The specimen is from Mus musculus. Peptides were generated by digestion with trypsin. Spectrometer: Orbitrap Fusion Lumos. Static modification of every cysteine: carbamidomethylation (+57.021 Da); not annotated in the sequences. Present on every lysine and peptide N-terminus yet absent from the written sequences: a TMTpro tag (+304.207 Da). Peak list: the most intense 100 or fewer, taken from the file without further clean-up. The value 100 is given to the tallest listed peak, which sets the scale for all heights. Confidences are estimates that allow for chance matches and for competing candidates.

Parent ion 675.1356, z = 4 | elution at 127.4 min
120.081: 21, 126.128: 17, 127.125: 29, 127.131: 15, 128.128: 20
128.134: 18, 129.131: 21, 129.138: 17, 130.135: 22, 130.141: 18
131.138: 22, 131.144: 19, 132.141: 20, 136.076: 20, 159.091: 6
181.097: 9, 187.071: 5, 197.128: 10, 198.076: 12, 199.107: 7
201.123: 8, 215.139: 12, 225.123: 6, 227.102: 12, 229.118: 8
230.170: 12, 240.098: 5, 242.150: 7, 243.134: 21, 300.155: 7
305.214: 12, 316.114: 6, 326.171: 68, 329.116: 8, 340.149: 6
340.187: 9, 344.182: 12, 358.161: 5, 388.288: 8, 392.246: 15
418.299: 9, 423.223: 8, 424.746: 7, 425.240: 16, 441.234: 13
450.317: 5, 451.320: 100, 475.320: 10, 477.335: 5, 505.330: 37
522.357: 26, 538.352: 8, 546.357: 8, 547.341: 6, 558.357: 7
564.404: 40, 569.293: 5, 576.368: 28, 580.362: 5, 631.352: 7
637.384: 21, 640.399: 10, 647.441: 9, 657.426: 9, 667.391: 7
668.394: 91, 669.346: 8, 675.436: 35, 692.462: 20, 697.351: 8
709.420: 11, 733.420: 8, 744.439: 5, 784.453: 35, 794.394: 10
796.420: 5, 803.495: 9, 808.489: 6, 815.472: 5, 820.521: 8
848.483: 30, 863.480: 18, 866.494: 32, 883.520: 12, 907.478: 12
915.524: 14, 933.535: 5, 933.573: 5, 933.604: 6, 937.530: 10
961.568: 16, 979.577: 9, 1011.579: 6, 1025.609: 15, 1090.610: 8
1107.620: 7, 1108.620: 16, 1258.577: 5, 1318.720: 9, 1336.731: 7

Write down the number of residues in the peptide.
Number of residues: 18.

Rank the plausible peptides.
SIYPTLEIDIEGELQQLK
Confidence: near certain, 99%

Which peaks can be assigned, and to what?
451.320 -> y1 | 668.394 -> b3 | 326.171 -> internal TLE-H2O | 564.404 -> y2 | 505.330 -> b2 | 866.494 -> b5 | 848.483 -> b5-H2O | 127.125 -> reporter | 130.135 -> reporter | 131.138 -> reporter | 129.131 -> reporter | 128.128 -> reporter | 132.141 -> reporter | 692.462 -> y3 | 136.076 -> imm(Y) | 131.144 -> reporter | 128.134 -> reporter | 130.141 -> reporter | 126.128 -> reporter | 129.138 -> reporter | 961.568 -> b6-H2O | 1108.620 -> b7 | 392.246 -> b1 | 127.131 -> reporter | 441.234 -> internal PTLE | 344.182 -> internal TLE | 305.214 -> whole tag | 640.399 -> a3 | 979.577 -> b6 | 1318.720 -> b9-H2O | 803.495 -> y4-NH3 | 1090.610 -> b7-H2O | 669.346 -> internal PTLEID | 820.521 -> y4 | 1336.731 -> b9 | 300.155 -> internal IEG | 316.114 -> internal EGE | 340.149 -> internal EID-H2O | 933.604 -> y5 | 358.161 -> internal EID | 477.335 -> a2